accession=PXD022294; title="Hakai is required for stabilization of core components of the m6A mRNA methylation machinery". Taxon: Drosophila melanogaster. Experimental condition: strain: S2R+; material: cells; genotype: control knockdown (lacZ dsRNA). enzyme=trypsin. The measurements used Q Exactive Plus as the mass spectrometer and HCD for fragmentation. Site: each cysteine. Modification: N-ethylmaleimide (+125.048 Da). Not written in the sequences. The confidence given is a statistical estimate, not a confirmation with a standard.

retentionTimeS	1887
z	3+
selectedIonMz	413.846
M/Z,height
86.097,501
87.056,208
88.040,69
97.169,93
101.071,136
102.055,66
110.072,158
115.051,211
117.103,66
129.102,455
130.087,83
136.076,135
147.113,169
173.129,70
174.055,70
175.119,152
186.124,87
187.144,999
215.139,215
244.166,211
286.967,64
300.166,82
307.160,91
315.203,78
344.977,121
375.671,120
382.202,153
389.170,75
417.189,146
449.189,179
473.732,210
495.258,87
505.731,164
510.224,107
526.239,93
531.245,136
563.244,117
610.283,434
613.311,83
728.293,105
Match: GGDLM(+15.99)YHM(+15.99)QR
Confidence in the match: 99%
Mods: oxidation on M5 and oxidation on M8 | Intensity explained: 39% | Bond coverage: 5 of 9 | Source protein: Atypical protein kinase C (aPKC, A1Z9X0) | Protein positions: 347-356 | Organism: Drosophila melanogaster | Observed mass: 1238.516 Da | Order not shown by the fragments: Y6-Q9
Peak assignments:
  86.10 immonium L/I
  87.06 a2
  88.04 immonium D
  101.07 immonium Q
  110.07 immonium H
  115.05 b2
  136.08 immonium Y
  175.12 y1
  375.67 y5++
  417.19 y6-CH4SO++
  449.19 y6++
  473.73 y7-CH4SO++
  505.73 y7++
  531.25 y8-CH4SO++
  563.24 y8++